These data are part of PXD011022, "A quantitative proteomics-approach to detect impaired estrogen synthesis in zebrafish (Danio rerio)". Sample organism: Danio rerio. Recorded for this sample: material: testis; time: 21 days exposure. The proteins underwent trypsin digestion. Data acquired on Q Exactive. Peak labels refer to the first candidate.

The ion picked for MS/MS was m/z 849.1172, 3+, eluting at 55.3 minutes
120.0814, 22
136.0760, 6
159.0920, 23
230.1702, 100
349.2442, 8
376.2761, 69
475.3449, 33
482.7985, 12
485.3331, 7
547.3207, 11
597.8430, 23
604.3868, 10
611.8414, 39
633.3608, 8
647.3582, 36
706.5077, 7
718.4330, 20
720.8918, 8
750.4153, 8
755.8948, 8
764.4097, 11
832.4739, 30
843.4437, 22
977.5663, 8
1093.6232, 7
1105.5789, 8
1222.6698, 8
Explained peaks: y1 +K[TMT6plex] = 376.2761, y2 +V = 475.3449, y3 +E = 604.3868, y4 +N = 718.4330, y5 +N = 832.4739, y7 +SW = 1105.5789, b4++ = 482.7985, b5 +E = 1093.6232, b5++ = 547.3207, b6 +E = 1222.6698, b6++ = 611.8414, b7++ +A = 647.3582, b8++ +F = 720.8918, b9++ +S = 764.4097, b9-NH3++ = 755.8948, a1 = 349.2442, a2 = 706.5077, p-NH3+++ = 843.4437, imm(F) = 120.0814, imm(W) = 159.0920, whole tag = 230.1702
Peptide call: [TMT6plex]-FK[TMT6plex]TEEEAFSWNNEVK[TMT6plex]
Match probability: 99%
Alternatives: none close
Calculated mass: 2544.3469 Da; Precursor mass error: -6.7 ppm; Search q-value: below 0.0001; Organism: Danio rerio; Residues whose order the peaks leave open: F1-E4